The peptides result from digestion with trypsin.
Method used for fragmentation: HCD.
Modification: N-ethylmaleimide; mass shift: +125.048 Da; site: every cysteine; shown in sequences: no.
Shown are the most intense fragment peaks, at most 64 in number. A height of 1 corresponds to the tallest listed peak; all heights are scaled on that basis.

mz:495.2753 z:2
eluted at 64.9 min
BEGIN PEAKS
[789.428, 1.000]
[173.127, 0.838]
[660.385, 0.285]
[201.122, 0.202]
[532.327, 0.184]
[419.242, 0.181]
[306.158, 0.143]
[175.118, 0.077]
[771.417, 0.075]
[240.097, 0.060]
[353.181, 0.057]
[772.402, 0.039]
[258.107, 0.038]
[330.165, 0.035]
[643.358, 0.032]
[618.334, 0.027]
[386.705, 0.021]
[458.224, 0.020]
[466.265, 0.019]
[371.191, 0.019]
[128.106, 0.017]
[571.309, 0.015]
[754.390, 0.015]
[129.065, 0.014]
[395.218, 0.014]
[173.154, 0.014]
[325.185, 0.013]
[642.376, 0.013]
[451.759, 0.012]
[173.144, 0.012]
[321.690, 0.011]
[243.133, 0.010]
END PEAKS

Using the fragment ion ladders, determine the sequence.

The precursor ion at m/z 495.2753 carries charge 2+, so its neutral mass is 988.536 Da.

Take water plus a proton (19.018) as the start and read the y series from the C-terminus:
y1 175.118: +156.100 = R
y2 306.158: +131.040 = M
y3 419.242: +113.084 = L/I
y4 532.327: +113.085 = L/I
y5 660.385: +128.058 = Q
y6 789.428: +129.043 = E
The whole peptide (MH+) lies 200.12 above the last y ion, matching maybe L/I + S, or T + V; order not shown

Start at 1.007 (a proton) and follow the b series from the N-terminus:
b2 201.122: +200.115 = maybe L/I + S, or T + V; order not shown
b3 330.165: +129.043 = E
b4 458.224: +128.059 = Q
b5 571.309: +113.085 = L/I
What is left from the last b ion to MH+ less water: 400.22 = an unresolved gap

That gives <200.115>EQLLMR; these steps do not settle the rest. Any L could be I.

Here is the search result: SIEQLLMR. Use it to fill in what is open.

SI weighs 200.116, for the gap of 200.115.
Its calculated mass is 988.538 Da, and the precursor gives 988.536.

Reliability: 99%
Matched peaks: 173.127 = a2; 175.118 = y1; 201.122 = b2; 240.097 = internal EQ-H2O; 243.133 = internal IE; 258.107 = internal EQ; 306.158 = y2; 330.165 = b3; 353.181 = internal IEQ-H2O; 371.191 = internal IEQ; 386.705 = y6-NH3++; 395.218 = y6++; 419.242 = y3; 451.759 = y7++; 458.224 = b4; 532.327 = y4; 571.309 = b5; 643.358 = y5-NH3; 660.385 = y5; 771.417 = y6-H2O; 772.402 = y6-NH3; 789.428 = y6